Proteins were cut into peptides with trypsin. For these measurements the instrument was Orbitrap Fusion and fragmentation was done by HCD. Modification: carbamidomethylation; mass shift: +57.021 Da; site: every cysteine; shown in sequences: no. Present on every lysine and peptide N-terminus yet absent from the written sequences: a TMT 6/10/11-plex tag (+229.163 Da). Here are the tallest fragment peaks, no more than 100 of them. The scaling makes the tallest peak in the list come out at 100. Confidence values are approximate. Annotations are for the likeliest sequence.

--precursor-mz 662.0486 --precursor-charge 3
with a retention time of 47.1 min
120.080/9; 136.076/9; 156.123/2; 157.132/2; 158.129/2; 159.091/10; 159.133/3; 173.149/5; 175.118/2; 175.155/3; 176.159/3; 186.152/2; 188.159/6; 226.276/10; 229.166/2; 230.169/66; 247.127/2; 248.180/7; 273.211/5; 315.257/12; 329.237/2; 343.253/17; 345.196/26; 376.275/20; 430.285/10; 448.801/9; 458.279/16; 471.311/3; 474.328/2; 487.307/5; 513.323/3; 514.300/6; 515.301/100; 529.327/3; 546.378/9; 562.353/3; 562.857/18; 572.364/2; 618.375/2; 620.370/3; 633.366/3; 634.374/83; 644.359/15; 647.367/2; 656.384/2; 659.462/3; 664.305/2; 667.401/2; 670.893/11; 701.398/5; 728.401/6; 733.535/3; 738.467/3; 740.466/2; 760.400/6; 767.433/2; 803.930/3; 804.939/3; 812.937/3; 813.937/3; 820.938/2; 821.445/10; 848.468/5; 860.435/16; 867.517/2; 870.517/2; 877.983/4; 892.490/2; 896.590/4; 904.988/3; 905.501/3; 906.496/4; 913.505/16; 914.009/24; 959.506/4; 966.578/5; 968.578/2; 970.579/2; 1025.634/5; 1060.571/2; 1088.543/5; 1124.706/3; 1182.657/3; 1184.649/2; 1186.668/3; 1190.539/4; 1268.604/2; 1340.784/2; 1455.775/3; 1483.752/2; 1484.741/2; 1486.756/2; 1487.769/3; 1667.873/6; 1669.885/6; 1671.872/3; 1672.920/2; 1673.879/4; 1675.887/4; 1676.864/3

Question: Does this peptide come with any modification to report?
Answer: No reportable modification.

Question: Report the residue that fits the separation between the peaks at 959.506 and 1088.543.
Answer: Delta = 129.037; match: glutamate (E) (residue mass 129.043).

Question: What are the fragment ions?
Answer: 376.275 y1 +K | 733.535 y2 +K | 896.590 y3 +Y | 448.801 y3^2+ | 1025.634 y4 +E | 513.323 y4^2+ | 1124.706 y5 +V | 562.857 y5^2+ | 620.370 y6^2+ +D | 1340.784 y7 +T | 670.893 y7^2+ | 728.401 y8^2+ +D | 821.445 y9^2+ +W | 343.253 b1 +L | 529.327 b2 +W | 644.359 b3 +D | 860.435 b5 +TD | 959.506 b6 +V | 1088.543 b7 +E | 804.939 b9^2+ +YK | 812.937 y9-17^2+ | 315.257 a1 | 136.076 imm Y | 159.091 imm W | 230.169 intact tag

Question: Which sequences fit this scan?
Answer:
  LWDTDVEYKK (prob. 0.99)